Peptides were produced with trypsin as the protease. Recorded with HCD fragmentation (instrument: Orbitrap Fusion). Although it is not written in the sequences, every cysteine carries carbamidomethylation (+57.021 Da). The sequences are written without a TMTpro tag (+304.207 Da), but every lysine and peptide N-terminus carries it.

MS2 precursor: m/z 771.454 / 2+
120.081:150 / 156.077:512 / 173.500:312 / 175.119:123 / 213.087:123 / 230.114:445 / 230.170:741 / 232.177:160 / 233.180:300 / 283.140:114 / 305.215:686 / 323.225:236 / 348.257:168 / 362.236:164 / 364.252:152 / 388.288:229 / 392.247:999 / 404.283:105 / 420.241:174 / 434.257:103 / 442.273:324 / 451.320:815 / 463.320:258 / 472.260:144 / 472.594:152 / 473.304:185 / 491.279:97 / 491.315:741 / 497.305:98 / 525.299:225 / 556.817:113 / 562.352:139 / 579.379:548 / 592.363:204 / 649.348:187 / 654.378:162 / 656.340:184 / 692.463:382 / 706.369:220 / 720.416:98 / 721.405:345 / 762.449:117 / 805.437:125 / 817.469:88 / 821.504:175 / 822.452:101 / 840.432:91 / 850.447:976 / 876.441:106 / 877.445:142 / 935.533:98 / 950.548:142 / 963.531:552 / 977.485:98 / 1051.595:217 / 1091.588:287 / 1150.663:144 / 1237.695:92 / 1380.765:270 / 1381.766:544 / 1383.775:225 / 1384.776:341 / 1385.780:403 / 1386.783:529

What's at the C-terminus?
K = lysine.

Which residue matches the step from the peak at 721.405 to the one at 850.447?
The gap comes to 129.042. The residue that fits is glutamate (E), residue mass 129.043.

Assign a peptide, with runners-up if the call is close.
{"SVTEEIQK": "very strong"}

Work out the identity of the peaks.
305.215 [tag ion], 364.252 [a1+], 392.247 [b1+], 451.320 [y1+], 463.320 [a2+], 473.304 [b2-H2O+], 491.315 [b2+], 562.352 [y2-NH3+], 579.379 [y2+], 592.363 [b3+], 692.463 [y3+], 721.405 [b4+], 762.449 [p-H2O++], 821.504 [y4+], 822.452 [a5+], 850.447 [b5+], 935.533 [a6+], 950.548 [y5+], 963.531 [b6+], 1051.595 [y6+], 1091.588 [b7+], 1150.663 [y7+]

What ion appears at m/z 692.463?
Identity of m/z 692.463: y3+ - the last 3 residues (IQK), charge 1+.

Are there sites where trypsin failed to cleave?
It has none.

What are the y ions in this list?
y1, y2, y3, y4, y5, y6 and y7.

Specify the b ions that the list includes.
b1, b2, b3, b4, b5, b6 and b7.